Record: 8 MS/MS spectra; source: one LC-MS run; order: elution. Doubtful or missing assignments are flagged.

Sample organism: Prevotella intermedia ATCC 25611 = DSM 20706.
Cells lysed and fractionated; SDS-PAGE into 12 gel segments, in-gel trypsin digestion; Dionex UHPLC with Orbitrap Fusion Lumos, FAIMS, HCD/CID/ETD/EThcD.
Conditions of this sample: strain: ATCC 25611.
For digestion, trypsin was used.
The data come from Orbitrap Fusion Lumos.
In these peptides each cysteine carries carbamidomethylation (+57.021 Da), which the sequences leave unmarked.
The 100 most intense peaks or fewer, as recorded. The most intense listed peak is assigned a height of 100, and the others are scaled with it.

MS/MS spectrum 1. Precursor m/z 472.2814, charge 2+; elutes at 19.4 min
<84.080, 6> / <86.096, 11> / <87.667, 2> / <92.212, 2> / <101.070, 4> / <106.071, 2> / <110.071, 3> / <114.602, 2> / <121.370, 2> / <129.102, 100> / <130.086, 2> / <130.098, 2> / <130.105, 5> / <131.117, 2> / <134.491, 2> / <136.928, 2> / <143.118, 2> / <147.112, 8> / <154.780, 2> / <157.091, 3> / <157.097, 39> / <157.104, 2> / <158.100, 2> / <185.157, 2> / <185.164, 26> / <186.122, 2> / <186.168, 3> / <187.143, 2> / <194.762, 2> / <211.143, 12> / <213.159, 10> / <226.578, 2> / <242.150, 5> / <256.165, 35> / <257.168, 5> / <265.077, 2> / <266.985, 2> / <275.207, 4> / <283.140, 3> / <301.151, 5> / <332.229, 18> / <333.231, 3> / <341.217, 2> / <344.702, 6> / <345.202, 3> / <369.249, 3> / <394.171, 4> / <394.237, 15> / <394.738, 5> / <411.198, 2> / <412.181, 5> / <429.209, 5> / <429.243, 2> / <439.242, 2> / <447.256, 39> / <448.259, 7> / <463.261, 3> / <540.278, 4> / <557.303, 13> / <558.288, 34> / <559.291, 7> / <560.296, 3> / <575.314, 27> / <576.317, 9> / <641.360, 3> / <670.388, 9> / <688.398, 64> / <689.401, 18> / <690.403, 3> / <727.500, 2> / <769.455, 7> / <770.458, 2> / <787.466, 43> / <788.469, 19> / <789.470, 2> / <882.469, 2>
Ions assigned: no assignments
Top hit: unknown

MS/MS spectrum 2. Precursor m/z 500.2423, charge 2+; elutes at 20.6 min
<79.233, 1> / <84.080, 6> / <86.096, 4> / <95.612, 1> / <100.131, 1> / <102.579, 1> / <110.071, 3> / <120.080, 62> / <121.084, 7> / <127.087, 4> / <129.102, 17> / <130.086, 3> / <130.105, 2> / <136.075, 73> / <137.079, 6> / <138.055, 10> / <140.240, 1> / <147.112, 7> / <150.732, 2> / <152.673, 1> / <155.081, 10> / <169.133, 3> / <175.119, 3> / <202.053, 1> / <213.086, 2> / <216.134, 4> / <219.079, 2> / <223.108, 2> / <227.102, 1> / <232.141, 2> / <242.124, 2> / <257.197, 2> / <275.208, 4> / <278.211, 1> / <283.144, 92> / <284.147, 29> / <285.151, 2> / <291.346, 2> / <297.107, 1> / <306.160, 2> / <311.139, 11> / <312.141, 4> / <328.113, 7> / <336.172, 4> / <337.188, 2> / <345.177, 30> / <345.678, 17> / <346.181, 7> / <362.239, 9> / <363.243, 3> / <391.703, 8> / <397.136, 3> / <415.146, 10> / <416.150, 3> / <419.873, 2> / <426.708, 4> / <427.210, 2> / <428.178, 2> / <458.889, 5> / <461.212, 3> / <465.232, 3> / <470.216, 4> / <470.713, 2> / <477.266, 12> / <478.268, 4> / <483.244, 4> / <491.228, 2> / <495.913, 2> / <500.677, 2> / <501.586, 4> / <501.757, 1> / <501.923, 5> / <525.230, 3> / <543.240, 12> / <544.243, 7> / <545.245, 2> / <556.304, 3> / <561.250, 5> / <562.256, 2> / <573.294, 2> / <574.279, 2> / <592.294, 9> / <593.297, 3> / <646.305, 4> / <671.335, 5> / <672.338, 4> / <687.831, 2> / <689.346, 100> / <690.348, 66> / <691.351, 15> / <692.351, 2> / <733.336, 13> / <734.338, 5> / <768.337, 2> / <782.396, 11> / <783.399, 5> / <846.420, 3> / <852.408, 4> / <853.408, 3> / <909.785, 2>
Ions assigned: no assignments
Top hit: unidentified

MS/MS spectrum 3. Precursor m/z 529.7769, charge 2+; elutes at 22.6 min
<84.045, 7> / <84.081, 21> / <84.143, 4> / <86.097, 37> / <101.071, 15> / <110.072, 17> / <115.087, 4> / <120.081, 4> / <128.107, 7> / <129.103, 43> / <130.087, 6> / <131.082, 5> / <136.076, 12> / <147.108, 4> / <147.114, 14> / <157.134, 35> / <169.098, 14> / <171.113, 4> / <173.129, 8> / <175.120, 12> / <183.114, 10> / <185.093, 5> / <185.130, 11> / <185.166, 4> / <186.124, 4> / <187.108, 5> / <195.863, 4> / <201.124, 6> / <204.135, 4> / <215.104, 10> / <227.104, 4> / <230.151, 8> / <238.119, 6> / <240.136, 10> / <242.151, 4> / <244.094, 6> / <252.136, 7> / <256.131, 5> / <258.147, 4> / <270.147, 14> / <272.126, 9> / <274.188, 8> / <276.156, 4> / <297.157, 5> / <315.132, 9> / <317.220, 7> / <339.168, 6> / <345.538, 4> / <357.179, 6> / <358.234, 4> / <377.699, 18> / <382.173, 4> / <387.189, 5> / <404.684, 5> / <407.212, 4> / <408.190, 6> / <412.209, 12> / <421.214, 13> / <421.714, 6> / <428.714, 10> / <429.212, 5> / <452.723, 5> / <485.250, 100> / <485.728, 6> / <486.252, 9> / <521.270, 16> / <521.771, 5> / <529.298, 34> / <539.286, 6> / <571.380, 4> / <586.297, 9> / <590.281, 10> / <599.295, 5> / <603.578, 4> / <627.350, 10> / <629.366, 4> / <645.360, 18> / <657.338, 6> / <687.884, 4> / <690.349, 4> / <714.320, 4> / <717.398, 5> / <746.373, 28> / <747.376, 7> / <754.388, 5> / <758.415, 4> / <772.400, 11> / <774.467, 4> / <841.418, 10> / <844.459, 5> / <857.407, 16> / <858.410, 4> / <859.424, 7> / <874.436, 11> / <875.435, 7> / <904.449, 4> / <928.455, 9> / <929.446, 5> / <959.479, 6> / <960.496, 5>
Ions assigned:
147.114: y1+
276.156: y2+
590.281: y5+
746.373: y7+
874.436: y8+
185.130: b2+
129.103: y1-H2O+
130.087: y1-NH3+
258.147: y2-H2O+
387.189: y3-H2O+
857.407: y8-NH3+
428.714: y8-H2O++
157.134: a2+
521.270: precursor-NH3++
315.132: internal-NAE
84.045: immonium E-H2O
84.081: immonium K-NH3
86.097: immonium L/I
101.071: immonium Q
429.212: y8-H2O++ iso1
521.771: precursor-NH3++ iso1
747.376: y7+ iso1
858.410: y8-NH3+ iso1
875.435: y8+ iso1
Top hit: ALQGVNAEEK
Reliability: fair

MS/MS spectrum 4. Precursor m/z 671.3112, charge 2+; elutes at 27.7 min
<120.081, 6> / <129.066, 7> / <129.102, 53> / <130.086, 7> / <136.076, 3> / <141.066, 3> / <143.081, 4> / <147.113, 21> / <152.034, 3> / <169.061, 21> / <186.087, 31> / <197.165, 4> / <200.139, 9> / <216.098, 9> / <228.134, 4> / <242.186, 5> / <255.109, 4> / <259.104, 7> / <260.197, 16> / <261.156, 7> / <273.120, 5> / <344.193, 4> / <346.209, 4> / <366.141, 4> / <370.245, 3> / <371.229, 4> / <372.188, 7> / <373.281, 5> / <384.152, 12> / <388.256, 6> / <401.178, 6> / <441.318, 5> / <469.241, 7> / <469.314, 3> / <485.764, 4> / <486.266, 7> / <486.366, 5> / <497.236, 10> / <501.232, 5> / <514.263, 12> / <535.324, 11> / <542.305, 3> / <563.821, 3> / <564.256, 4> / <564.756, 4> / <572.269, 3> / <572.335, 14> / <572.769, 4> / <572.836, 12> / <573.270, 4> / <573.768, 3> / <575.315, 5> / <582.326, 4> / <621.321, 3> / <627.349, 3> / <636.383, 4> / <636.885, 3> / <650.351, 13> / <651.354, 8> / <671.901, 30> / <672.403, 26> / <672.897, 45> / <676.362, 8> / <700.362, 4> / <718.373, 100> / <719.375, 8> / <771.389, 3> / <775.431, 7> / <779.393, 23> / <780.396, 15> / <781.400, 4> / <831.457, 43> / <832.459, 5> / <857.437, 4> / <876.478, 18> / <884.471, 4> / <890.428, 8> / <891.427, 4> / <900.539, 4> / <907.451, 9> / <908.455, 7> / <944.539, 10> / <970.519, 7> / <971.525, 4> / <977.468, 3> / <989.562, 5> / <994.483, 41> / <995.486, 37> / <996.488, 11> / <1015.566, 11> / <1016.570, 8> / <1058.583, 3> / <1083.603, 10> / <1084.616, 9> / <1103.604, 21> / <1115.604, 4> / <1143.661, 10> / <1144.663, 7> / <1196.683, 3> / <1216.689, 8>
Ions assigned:
147.113: y1+
260.197: y2+
575.315: y4+
676.362: y5+
384.152: b6++
129.102: y1-H2O+
130.086: y1-NH3+
242.186: y2-H2O+
Top hit: KECM[Oxidation]TTEWIK
Reliability: tentative
Another precursor seems to contribute: AKKDDEAVLLIK [z=2] - b2+ 200.139, y3+ 373.281, y4+ 486.366, b8+ 857.437, y8+ 900.539, b9+ 970.519, y9+ 1015.566, b10+ 1083.603, y10+ 1143.661, b11+ 1196.683

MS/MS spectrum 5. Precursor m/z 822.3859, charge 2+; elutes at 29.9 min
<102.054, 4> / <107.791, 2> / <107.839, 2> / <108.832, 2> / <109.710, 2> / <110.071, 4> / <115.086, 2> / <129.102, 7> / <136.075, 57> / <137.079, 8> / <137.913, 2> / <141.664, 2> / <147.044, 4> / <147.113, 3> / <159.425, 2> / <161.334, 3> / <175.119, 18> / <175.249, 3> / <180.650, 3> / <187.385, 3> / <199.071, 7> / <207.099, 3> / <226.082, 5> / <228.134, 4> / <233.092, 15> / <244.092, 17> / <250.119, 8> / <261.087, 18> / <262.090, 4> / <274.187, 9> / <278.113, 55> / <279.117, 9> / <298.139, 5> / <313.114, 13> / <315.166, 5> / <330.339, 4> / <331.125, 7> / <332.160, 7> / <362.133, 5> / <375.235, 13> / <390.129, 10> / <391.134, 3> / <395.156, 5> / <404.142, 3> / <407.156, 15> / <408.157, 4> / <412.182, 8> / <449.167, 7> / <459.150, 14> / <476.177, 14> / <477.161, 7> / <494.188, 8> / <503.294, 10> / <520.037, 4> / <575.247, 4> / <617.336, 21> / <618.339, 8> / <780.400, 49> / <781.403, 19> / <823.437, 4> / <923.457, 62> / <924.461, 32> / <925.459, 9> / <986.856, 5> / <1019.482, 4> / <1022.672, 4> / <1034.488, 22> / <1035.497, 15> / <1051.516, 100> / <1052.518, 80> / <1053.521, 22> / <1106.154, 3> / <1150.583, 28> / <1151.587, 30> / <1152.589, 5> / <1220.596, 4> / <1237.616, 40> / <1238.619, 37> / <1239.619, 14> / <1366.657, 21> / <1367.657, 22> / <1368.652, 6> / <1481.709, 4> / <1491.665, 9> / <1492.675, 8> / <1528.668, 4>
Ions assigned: no assignments
Top hit: no confident match

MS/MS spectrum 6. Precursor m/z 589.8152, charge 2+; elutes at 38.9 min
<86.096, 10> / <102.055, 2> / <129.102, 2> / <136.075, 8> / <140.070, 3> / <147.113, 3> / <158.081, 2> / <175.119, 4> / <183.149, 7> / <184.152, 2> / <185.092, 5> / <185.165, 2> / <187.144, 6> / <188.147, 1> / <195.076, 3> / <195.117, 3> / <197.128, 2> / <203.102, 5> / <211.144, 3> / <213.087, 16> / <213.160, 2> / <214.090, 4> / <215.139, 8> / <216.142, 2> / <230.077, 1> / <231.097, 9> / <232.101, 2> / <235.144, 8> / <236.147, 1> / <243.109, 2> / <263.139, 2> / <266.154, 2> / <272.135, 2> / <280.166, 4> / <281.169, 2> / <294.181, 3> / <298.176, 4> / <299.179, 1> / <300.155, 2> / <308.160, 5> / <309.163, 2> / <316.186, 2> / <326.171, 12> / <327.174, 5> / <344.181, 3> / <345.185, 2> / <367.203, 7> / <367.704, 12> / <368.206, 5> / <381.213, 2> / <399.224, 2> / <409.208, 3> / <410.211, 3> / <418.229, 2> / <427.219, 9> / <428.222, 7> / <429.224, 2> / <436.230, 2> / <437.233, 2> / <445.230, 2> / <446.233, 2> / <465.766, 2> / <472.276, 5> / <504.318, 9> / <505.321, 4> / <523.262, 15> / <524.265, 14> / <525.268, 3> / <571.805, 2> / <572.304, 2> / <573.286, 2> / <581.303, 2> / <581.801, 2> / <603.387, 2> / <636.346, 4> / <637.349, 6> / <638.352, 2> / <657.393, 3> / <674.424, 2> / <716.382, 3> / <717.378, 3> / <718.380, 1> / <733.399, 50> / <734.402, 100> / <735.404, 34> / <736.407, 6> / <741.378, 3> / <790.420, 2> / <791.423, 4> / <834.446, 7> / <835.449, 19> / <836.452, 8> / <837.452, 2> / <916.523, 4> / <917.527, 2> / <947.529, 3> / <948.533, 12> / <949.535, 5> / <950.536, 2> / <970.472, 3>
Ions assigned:
147.113: y1+
835.449: y7+
418.229: y7++
948.533: y8+
231.097: b2+
344.181: b3+
472.276: b4+
129.102: y1-H2O+
465.766: y8-H2O++
213.087: b2-H2O+
326.171: b3-H2O+
203.102: a2+
316.186: a3+
581.303: precursor-NH3++
86.096: immonium L/I
102.055: immonium E
214.090: b2-H2O+ iso1
232.101: b2+ iso1
327.174: b3-H2O+ iso1
581.801: precursor-NH3++ iso1
836.452: y7+ iso1
837.452: y7+ iso2
949.535: y8+ iso1
950.536: y8+ iso2
Top hit: TEIKEEKSSK
Reliability: tentative
Another precursor seems to contribute: YVNQAVPLFK [z=2] - b2+ 263.139, y2+ 294.181, y4+ 504.318, y5+ 603.387, y6+ 674.424, y8+ 916.523

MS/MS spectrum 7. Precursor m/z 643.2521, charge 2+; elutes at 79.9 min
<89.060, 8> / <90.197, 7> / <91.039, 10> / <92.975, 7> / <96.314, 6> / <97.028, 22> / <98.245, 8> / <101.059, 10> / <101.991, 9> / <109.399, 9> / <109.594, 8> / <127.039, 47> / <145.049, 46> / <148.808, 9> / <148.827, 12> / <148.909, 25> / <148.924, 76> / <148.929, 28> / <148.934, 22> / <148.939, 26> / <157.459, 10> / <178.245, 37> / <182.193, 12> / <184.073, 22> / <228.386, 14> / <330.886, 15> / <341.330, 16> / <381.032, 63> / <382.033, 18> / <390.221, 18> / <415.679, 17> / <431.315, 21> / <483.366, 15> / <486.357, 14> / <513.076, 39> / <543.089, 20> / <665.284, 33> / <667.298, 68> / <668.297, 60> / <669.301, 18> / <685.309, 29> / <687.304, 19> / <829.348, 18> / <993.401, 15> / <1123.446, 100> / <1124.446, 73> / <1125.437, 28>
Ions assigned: no assignments
Top hit: no peptide assigned

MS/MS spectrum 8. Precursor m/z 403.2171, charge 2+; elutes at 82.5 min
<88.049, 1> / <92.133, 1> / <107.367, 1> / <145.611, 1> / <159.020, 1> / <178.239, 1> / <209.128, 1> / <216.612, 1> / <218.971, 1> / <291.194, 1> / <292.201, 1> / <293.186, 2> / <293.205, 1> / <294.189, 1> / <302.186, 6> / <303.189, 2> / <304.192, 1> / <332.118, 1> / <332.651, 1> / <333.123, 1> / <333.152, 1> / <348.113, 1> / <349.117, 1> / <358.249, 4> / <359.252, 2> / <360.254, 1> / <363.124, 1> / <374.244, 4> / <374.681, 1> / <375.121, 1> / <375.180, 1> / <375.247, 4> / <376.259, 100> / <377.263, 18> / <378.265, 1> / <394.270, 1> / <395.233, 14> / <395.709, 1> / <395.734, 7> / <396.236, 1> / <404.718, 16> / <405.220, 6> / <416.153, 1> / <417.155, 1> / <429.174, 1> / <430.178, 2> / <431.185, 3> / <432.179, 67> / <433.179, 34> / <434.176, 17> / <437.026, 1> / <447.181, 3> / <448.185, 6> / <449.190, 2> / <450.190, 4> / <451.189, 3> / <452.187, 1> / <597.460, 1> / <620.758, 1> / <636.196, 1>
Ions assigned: no assignments
Top hit: no reliable match